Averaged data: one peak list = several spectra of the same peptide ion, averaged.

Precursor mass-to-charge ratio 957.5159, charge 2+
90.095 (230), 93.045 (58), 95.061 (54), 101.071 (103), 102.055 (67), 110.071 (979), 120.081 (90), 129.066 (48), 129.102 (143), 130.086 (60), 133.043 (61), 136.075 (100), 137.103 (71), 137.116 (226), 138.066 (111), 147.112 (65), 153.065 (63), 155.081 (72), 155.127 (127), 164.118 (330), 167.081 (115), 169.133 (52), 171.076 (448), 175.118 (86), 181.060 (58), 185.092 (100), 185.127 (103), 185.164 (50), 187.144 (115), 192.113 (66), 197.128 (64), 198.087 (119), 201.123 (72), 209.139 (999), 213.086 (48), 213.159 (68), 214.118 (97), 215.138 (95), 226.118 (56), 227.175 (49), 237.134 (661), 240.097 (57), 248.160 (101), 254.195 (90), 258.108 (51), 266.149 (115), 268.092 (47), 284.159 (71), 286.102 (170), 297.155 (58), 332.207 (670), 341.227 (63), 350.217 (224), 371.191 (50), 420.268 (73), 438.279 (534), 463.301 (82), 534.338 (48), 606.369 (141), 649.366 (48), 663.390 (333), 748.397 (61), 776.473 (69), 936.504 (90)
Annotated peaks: {"155.13": "y1", "254.20": "y2", "341.23": "y3", "438.28": "y4", "606.37": "y6", "663.39": "y7", "776.47": "y8", "936.50": "y9", "237.13": "b2", "350.22": "b3", "463.30": "b4", "534.34": "b5", "649.37": "b6", "137.12": "y1-H2O", "420.27": "y4-H2O", "332.21": "b3-H2O", "209.14": "a2", "155.08": "int GP", "167.08": "int PS-H2O", "185.09": "int PS", "185.13": "int LA", "185.16": "int VL-CO", "201.12": "int TV", "213.16": "int VL", "226.12": "int GPA", "227.18": "int LL", "266.15": "int PAP", "284.16": "int PSV", "102.06": "imm. E", "110.07": "imm. H", "133.04": "imm. C(cam)"}
Possible peptides:
1. HVLLADETVC(cam)IGPAPSVK(+8) (confidence 99%)
Calculated mass: 1913.0172 Da
Cleavages seen: 13 of 17
Protein match: Biotin carboxylase (accC, P24182)
Location: 41-58
Residues whose order the peaks leave open: H1-V2, E7-V9, P13-A14

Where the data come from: Source species: Escherichia coli. Fragmented using HCD.